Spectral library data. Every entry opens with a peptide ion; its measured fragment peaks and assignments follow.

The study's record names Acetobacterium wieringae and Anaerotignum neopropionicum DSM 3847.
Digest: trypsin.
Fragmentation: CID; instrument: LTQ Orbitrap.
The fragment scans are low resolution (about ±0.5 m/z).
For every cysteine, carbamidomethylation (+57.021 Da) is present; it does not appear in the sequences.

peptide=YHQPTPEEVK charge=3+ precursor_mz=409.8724
147.1:1|173.3:2|195.1:3|201.1:1|
241.0:2|246.3:5 (y2)|263.5:1|280.9:1|
291.2:27|292.2:4|296.9:2|300.2:28|
301.2:21|302.3:2|305.3:18 (b5-H2O^2)|314.1:100 (b5^2)|
314.8:4|320.9:2|322.9:1|338.1:2|
352.8:2|353.9:2|361.2:2|374.5:4|
375.6:1|378.4:2|380.3:3|381.3:3|
387.1:4|389.0:5|390.0:2|391.1:3|
392.0:4|393.5:5|394.2:4|395.5:11|
397.3:4|398.2:5|398.9:1|400.3:9 (y7^2)|
401.3:2|402.3:3|403.1:7|404.0:29 (precursor-H2O^3)|
418.3:1|429.3:4 (b3)|431.4:4|432.3:2|
437.4:1|443.3:3|446.6:2|447.5:2|
449.3:2|452.4:2|453.2:2|455.3:3|
459.4:4|462.2:3|463.2:3|464.4:9 (y8^2)|
468.8:4|470.9:6|472.9:3|473.8:8|
474.5:5|480.1:2|481.8:2|482.8:16 (b8-H2O^2)|
484.4:2|485.3:2|487.5:1|488.7:2|
489.4:2|491.8:3|492.6:1|496.4:2|
497.2:1|498.8:4|502.3:1|506.3:2|
507.2:3|509.0:4|510.5:2|512.6:2|
513.8:2|523.9:4|526.1:2|532.1:1|
541.8:2|556.4:2|558.9:2|572.2:2|
593.6:2|601.3:80 (y5)|605.5:2|616.9:2|
617.5:6|618.5:3|627.1:4|784.6:2
Probability: 0.98

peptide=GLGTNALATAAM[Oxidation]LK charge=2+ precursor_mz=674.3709
252.4:5|273.1:3|294.4:2|375.1:2|
387.0:3|397.1:4|398.2:6|402.9:4|
407.5:23 (y3)|408.2:5|409.2:10|412.4:4|
425.2:4 (b5-H2O)|426.3:2|439.2:2|440.3:2|
443.5:4|454.0:3|455.1:2|465.2:5|
478.3:37 (y4)|483.1:3|496.1:4|496.9:17|
497.6:3|500.4:7|525.3:3|528.4:3|
549.3:21 (y5)|559.3:6|560.8:5|580.5:20 (y12-H2O^2)|
587.4:7|589.4:5|592.4:6|593.9:3|
598.0:4|602.8:8|605.9:4|609.6:5|
610.4:3|612.6:5|615.2:5|632.4:3 (y6-H2O)|
633.4:6 (y6-NH3)|636.5:4|645.5:5|646.7:4|
647.4:11|650.3:32 (y6)|651.6:9|653.1:15|
654.1:8|655.3:9|656.9:32|659.2:16|
660.5:3|663.7:3|665.3:73 (precursor-H2O^2)|666.2:18|
677.4:4|679.1:2|680.5:10 (b8-H2O)|681.7:8|
697.9:6|698.9:3|700.6:2|702.5:5|
709.1:3|721.3:100 (y7)|722.4:22 (y7 13C)|727.1:3|
736.4:5|745.4:4|746.2:2|781.7:6|
799.7:10 (b9)|813.7:4|816.3:8|834.7:48 (y8)|
852.3:9 (b10-H2O)|862.0:8|865.3:3|866.7:3|
870.4:16 (b10)|905.4:40 (y9)|906.4:4 (y9 13C)|918.8:6|
933.6:4|937.4:7|941.5:9 (b11)|993.6:5|
1019.7:8 (y10)|1088.5:5 (b12)|1113.3:7|1117.6:3|
1178.8:11|1183.6:2 (b13-H2O)|1201.5:6 (b13)|1225.8:4
Probability: 0.99

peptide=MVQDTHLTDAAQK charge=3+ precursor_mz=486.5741
158.0:3|203.0:13 (a2)|231.0:7 (b2)|239.3:1|
244.0:1|313.3:1|359.1:1|410.1:2|
417.3:4 (y4)|442.7:3|465.2:1|467.4:2|
470.8:9|471.7:7|474.1:6 (b4)|475.0:3|
475.9:1|477.3:1|478.4:2|492.9:2|
509.5:1|541.4:3|550.3:11 (y10^2)|551.0:3|
574.0:6|595.6:1|597.0:4|602.7:2|
605.4:23 (y11-H2O^2)|606.0:43|608.4:5|614.5:100 (y11^2)|
615.5:1|617.3:1|621.5:1|630.4:16|
633.2:4 (y6)|646.4:1|664.1:41 (y12^2)|665.2:1|
668.7:1|672.3:1|746.3:3 (y7)|793.2:1|
794.4:2
Probability: 0.99

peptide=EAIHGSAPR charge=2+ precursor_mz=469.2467
201.0:2|272.2:1|303.5:2|312.7:12 (y6^2)|
313.5:1|352.0:1|369.2:3 (y7^2)|372.1:1|
404.8:3 (y8^2)|423.5:1|428.1:1|430.4:2 (y4)|
433.4:2 (b4-H2O)|451.2:8 (b4)|452.1:2 (b4 13C)|460.4:100 (precursor-H2O^2)|
487.3:14 (y5)|488.4:1 (y5 13C)|624.6:7 (y6)
Probability: 0.99